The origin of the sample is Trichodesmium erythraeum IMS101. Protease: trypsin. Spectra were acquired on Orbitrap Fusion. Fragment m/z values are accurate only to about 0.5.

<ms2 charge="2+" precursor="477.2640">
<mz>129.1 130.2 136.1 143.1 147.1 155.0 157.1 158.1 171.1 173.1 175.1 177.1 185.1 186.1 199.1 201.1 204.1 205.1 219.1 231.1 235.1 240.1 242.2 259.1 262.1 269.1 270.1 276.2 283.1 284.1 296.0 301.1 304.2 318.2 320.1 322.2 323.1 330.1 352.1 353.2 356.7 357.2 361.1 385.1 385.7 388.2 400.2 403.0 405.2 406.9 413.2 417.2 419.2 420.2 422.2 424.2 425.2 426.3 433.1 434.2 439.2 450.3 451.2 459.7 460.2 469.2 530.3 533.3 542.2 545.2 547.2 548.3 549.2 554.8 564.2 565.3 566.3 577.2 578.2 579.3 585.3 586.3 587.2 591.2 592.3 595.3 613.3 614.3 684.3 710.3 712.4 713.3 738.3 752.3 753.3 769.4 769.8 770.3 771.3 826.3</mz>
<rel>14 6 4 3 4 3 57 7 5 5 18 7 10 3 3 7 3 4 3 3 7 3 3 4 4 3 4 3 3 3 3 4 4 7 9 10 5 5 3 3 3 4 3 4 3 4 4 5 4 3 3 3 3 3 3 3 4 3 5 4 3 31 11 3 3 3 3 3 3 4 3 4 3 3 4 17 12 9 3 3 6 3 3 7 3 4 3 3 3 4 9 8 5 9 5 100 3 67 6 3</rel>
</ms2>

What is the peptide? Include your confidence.
AIGFDFKR (very high, 98%)

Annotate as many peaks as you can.
157.1 a2
175.1 y1
185.1 b2
242.2 b3
450.3 y3
451.2 y3 isotope
547.2 y4-H2O
548.3 y4-NH3
565.3 y4
712.4 y5
752.3 y6-NH3
753.3 y6-NH3 isotope
769.4 y6

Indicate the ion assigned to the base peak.
Peak at m/z 769.4, assigned y6: the last 6 residues (GFDFKR), charge 1+.